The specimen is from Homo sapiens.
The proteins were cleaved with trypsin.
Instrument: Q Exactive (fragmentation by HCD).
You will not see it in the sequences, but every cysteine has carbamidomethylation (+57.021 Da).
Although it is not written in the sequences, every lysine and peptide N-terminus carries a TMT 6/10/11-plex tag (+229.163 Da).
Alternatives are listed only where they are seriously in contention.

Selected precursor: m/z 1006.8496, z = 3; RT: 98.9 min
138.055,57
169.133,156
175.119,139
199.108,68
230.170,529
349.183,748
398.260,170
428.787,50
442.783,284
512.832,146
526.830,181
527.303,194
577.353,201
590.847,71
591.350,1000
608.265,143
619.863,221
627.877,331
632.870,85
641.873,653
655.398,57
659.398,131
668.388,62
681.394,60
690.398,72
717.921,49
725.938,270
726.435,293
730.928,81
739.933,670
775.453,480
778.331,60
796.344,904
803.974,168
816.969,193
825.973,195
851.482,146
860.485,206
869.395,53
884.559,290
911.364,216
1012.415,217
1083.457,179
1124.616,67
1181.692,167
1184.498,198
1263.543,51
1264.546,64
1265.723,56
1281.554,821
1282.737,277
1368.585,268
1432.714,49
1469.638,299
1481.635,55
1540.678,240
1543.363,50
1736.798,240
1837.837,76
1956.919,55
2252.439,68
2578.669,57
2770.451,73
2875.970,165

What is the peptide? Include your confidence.
#1 PAEKPAETPVATSPTATDSTSGDSSR (confident)

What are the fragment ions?
175.12 y(1) | 199.11 internal TP | 230.17 cleaved tag | 349.18 y(3) | 398.26 b(2) | 442.78 b(4)++ | 526.83 b(6)++ | 527.30 b(3) | 591.35 b(7)++ | 608.27 y(6) | 632.87 b(8)-H2O++ | 641.87 b(8)++ | 655.40 internal AEKP | 681.39 b(9)-H2O++ | 690.40 b(9)++ | 730.93 b(10)-H2O++ | 739.93 b(10)++ | 775.45 b(11)++ | 778.33 y(8)-H2O | 796.34 y(8) | 816.97 b(12)-H2O++ | 825.97 b(12)++ | 860.49 b(13)-H2O++ | 884.56 b(4) | 911.36 y(9) | 1012.42 y(10) | 1083.46 y(11) | 1181.69 b(7) | 1184.50 y(12) | 1263.54 y(13)-H2O | 1264.55 y(13)-H2O M+1 | 1265.72 b(8)-NH3 | 1281.55 y(13) | 1282.74 b(8) | 1368.59 y(14) | 1469.64 y(15) | 1540.68 y(16) | 1736.80 y(18) | 1837.84 y(19)

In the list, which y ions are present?
y1, y3, y6, y8, y9, y10, y11, y12, y13, y14, y15, y16, y18 and y19.

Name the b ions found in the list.
b2, b3, b4, b6, b7, b8, b9, b10, b11 and b12.

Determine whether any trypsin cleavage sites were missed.
No missed sites.

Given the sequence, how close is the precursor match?
Referenced to the computed m/z of 1006.8471, the error is +2.5 ppm.